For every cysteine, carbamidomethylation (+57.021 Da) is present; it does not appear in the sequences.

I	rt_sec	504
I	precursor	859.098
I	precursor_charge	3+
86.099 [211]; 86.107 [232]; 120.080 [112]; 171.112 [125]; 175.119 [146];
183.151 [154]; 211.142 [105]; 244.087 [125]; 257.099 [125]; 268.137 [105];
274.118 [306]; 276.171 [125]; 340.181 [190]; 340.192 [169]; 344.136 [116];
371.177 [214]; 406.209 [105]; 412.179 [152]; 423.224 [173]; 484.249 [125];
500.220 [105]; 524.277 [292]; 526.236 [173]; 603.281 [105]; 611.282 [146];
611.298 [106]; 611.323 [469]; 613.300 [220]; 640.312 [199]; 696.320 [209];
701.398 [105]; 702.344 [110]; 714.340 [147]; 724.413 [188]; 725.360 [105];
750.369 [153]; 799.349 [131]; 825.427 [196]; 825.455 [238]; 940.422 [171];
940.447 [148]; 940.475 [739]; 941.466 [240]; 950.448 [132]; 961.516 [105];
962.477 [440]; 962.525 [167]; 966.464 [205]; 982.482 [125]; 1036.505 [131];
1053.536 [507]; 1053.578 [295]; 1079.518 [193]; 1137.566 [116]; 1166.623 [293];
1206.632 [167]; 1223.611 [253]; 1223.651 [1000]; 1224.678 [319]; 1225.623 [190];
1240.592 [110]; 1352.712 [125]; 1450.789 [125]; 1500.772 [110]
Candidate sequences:
  ICPIETPEGQNIGLIN(+0.98)TLSTFTR, about even
  ICPIETPEGQNIGLLN(+0.98)TLSTFTR, about even
Measured neutral mass: 2574.272 Da
Fragment assignments under the best match:
86.099: imm L/I
120.080: imm F
171.112: int(IG)
175.119: y1
183.151: int(PI-CO)
211.142: int(PI)
274.118: b2
276.171: y2
371.177: b3
406.209: y3-NH3
500.220: int(CPIE)
524.277: y4
611.323: y5
613.300: b5
714.340: b6
825.455: y7
940.447: b8
940.475: y8
1053.578: y9
1166.623: y10
1206.632: y11-NH3
1223.651: y11
1450.789: y13

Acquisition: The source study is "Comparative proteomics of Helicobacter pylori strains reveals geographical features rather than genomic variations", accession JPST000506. Recorded for this sample: organism: Helicobacter pylori. The digest was prepared with trypsin.